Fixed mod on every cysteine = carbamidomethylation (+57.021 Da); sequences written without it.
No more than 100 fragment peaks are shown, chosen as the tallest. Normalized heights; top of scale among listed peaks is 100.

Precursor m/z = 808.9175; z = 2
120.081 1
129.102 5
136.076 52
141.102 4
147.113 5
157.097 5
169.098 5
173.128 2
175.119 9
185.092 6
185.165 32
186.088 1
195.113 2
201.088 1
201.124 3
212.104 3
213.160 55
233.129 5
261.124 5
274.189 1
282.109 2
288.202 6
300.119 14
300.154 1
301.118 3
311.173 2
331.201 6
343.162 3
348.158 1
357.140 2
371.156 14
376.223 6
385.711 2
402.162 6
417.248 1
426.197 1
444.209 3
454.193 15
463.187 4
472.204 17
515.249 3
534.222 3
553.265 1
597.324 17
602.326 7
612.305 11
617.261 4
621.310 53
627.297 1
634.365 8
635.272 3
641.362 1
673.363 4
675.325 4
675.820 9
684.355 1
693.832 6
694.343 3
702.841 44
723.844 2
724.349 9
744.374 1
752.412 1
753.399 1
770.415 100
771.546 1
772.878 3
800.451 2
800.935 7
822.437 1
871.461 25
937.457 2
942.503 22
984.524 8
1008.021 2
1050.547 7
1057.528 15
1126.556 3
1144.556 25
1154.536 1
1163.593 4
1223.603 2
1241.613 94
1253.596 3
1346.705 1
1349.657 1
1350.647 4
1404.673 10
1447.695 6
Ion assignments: 175.119: y1 +R | 288.202: y2 +L | 417.248: y3 +E | 602.326: y5 +GQ | 673.363: y6 +A | 770.415: y7 +P | 385.711: y7^2 | 871.461: y8 +T | 942.503: y9 +A | 1057.528: y10 +D | 1144.556: y11 +S | 1241.613: y12 +P | 621.310: y12^2 | 1404.673: y13 +Y | 702.841: y13^2 | 213.160: b2 +VL | 376.223: b3 +Y | 752.412: y7-H2O | 1126.556: y11-H2O | 1223.603: y12-H2O | 612.305: y12-H2O^2 | 693.832: y13-H2O^2 | 185.165: a2 | 141.102: int. PA-CO | 157.097: int. PS-CO | 169.098: int. PA | 185.092: int. PS | 186.088: int. GQ | 233.129: int. YP-CO | 261.124: int. YP | 282.109: int. PSD-H2O | 300.119: int. PSD | 348.158: int. YPS | 371.156: int. PSDA | 472.204: int. PSDAT | 136.076: Y immonium
Ranking:
- VLYPSDATPAGQELR, 0.99
Explained intensity: 77%
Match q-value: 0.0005
Protein: Alpha-1,4 glucan phosphorylase (LMG27198_00300, A0A9W6GQF8)
Precursor neutral mass: 1615.820 Da

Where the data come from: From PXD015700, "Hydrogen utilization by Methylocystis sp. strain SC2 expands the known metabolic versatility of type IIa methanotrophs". The sample analysed here came from Methylocystis hydrogenophila. The study tests whether the type IIa methanotroph Methylocystis sp. strain SC2 can use hydrogen together with methane to raise biomass and protein yield. Cultures were grown at different CH4/O2 ratios with or without added H2, and their proteomes were compared by label-free proteomics. Proteolysis was carried out with trypsin. The instrument used was Q Exactive.